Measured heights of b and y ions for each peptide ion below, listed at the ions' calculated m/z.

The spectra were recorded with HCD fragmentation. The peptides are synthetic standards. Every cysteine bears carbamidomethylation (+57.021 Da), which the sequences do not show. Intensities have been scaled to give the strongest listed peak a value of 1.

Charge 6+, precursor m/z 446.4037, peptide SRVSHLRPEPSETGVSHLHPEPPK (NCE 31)
147.1128:0.22 [y1],171.1128:0.04 [y3++],244.1404:0.04 [b2],244.1656:0.34 [y2],279.4998:0.02 [b7+++],
284.1605:0.35 [y5++],311.8508:0.02 [b8+++],341.2183:1.00 [y3],347.8541:0.05 [y9+++],352.6899:0.04 [y6++],
354.8650:0.20 [b9+++],387.2159:0.21 [b10+++],409.2320:0.08 [y7++],416.2266:0.11 [b11+++],418.7461:0.09 [b7++],
430.2408:0.11 [b4],459.2408:0.07 [b12+++],467.2725:0.03 [b8++],470.2609:0.05 [y4],477.7614:0.05 [y8++],
511.9305:0.03 [b14+++],521.2775:0.18 [y9++],531.7938:0.61 [b9++],567.2997:0.21 [b5],567.3137:0.21 [y5],
570.8116:0.04 [y10++],580.3202:0.06 [b10++],599.3224:0.05 [y11++],613.3075:0.05 [y17+++],619.6503:0.04 [b17+++],
623.8362:0.46 [b11++],649.8462:0.04 [y12++],665.3412:0.02 [y18+++],688.3575:0.53 [b12++],703.0312:0.03 [b19+++],
703.0359:0.03 [y19+++],704.3726:0.09 [y6],714.3675:0.02 [y13++],767.3920:0.24 [b14++],816.9263:0.04 [b15++],
817.4567:0.10 [y7],860.4423:0.09 [b16++],985.5137:0.03 [b18++]

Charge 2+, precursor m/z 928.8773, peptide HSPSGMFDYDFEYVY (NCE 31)
182.0812:0.32 [y1],225.0982:0.09 [b2],281.1496:0.23 [y2],569.2189:0.06 [b10++],597.2449:0.27 [b6],
642.7531:0.06 [b11++],707.2744:0.05 [b12++],744.3134:0.18 [b7],859.3403:0.32 [b8],1022.4036:0.16 [b9],
1137.4305:0.73 [b10],1284.4990:0.19 [b11],1413.5416:1.00 [b12],1576.6050:0.28 [b13]

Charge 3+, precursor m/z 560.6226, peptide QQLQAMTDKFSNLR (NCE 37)
175.1190:0.24 [y1],257.1244:0.06 [b2],288.2030:0.06 [y2],370.2085:0.06 [b3],382.7243:0.14 [y6++],
402.2459:0.09 [y3],440.2378:0.06 [y7++],489.2780:0.62 [y4],490.7616:0.17 [y8++],498.2671:0.01 [b4],
556.2819:0.15 [y9++],569.3042:0.02 [b5],591.8004:0.19 [y10++],636.3464:1.00 [y5],655.8297:0.05 [y11++],
700.3447:0.01 [b6],712.3718:0.05 [y12++],764.4413:0.42 [y6],776.4011:0.01 [y13++],879.4683:0.28 [y7],
980.5160:0.31 [y8],1111.5564:0.13 [y9],1182.5936:0.14 [y10],1310.6521:0.01 [y11]

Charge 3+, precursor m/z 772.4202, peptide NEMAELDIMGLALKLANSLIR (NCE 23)
175.1190:0.09 [y1],244.0928:0.60 [b2],288.2030:0.02 [y2],375.1333:0.30 [b3],446.1704:0.15 [b4],
549.8533:0.03 [y10++],575.2130:0.03 [b5],634.9061:0.09 [y12++],673.3992:0.03 [y6],700.4263:0.07 [y13++],
756.9684:0.08 [y14++],786.4832:0.04 [y7],814.4818:0.31 [y15++],871.0239:0.41 [y16++],935.5452:0.58 [y17++],
971.0637:0.90 [y18++],1036.5840:1.00 [y19++]

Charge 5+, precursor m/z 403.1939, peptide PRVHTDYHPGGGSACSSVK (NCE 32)
147.1128:0.84 [y1],245.6479:0.11 [b4++],246.1812:0.27 [y2],333.2133:0.33 [y3],336.1666:0.10 [b8+++],
353.6852:0.20 [b6++],387.5247:0.14 [b10+++],406.5319:0.24 [b11+++],420.2453:1.00 [y4],425.5390:0.50 [b12+++],
435.2169:0.10 [b7++],454.5497:0.26 [b13+++],503.7463:0.67 [b8++],580.2759:0.38 [y5],637.8049:0.49 [b12++],
681.3209:0.33 [b13++],706.3631:0.48 [b6],869.4265:0.43 [b7],1006.4854:0.53 [b8]

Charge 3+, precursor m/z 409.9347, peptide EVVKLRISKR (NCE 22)
175.1190:0.08 [y1],229.1183:0.08 [b2],328.1867:0.01 [b3],330.2192:0.02 [y5++],386.7612:0.11 [y6++],
390.2459:0.01 [y3],450.8087:0.28 [y7++],500.3429:1.00 [y8++],503.3300:0.01 [y4],527.3426:0.08 [b9++],
549.8771:0.04 [y9++]

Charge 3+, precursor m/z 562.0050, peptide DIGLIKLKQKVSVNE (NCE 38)
148.0604:0.83 [y1],229.1183:0.94 [b2],262.1034:0.93 [y2],286.1397:1.00 [b3],361.1718:0.09 [y3],
399.2238:0.34 [b4],448.2038:0.08 [y4],512.3079:0.07 [b5],547.2722:0.03 [y5],586.8535:0.27 [y10++],
618.9055:0.04 [b11++],643.3956:0.22 [y11++],662.4216:0.10 [b12++],675.3672:0.17 [y6],699.9376:0.06 [y12++],
711.9557:0.07 [b13++],728.4483:0.72 [y13++],753.4869:0.05 [b7],803.4258:0.13 [y7],931.5208:0.35 [y8],
1044.6047:0.27 [y9],1172.6997:0.16 [y10]

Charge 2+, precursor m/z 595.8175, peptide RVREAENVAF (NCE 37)
166.0863:0.32 [y1],237.1234:0.21 [y2],256.1768:0.02 [b2],306.6824:0.04 [b5++],371.2037:0.34 [b6++],
412.2779:0.06 [b3],428.2252:1.00 [b7++],477.7594:0.45 [b8++],513.2780:0.36 [b9++],541.3205:0.01 [b4],
612.3576:0.01 [b5],741.4002:0.02 [b6],779.3570:0.02 [y7],855.4431:0.09 [b7],935.4581:0.01 [y8],
954.5115:0.02 [b8],1025.5487:0.01 [b9],1034.5265:0.03 [y9]

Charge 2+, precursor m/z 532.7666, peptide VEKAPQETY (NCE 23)
182.0812:0.50 [y1],229.1183:0.72 [b2],283.1288:0.77 [y2],327.1845:0.02 [b6++],357.2133:0.15 [b3],
391.7058:0.13 [b7++],412.1714:0.08 [y3],428.2504:0.41 [b4],442.2296:0.76 [b8++],483.2324:0.03 [y8++],
525.3031:0.04 [b5],540.2300:0.05 [y4],637.2828:0.45 [y5],653.3617:0.23 [b6],708.3199:0.32 [y6],
782.4043:0.59 [b7],836.4149:1.00 [y7],883.4520:0.34 [b8],965.4575:0.32 [y8]